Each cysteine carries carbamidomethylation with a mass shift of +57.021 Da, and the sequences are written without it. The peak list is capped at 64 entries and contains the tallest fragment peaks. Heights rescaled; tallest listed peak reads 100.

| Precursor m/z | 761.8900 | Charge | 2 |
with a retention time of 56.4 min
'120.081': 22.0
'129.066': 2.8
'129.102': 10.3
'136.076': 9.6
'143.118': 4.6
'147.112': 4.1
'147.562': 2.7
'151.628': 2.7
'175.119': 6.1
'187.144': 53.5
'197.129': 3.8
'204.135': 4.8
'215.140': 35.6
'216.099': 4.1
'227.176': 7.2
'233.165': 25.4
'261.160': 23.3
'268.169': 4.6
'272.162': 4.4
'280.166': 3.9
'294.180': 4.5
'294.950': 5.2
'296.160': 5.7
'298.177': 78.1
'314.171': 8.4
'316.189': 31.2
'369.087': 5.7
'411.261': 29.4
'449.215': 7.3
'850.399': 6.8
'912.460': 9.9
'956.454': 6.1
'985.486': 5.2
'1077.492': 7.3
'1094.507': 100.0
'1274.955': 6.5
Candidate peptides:
  TLTLPFSWQNMGK | 0.99
Calculated mass: 1521.7650 Da
Error: +0.3 ppm
Species: Homo sapiens
Residues whose order the peaks leave open: T1-L2, P5-F6, S7-Q9, N10-M11
Peak assignments:
imm. F	120.08
y1-H2O	129.10
y1	147.11
a2	187.14
b2-H2O	197.13
y2	204.14
b2	215.14
b3-H2O	298.18
b3	316.19
b4-H2O	411.26
y4	449.22
y7	850.40
y9-NH3	1077.49
y9	1094.51

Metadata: Sample: Homo sapiens. Peptides were generated by digestion with trypsin. Fragmentation was done with HCD.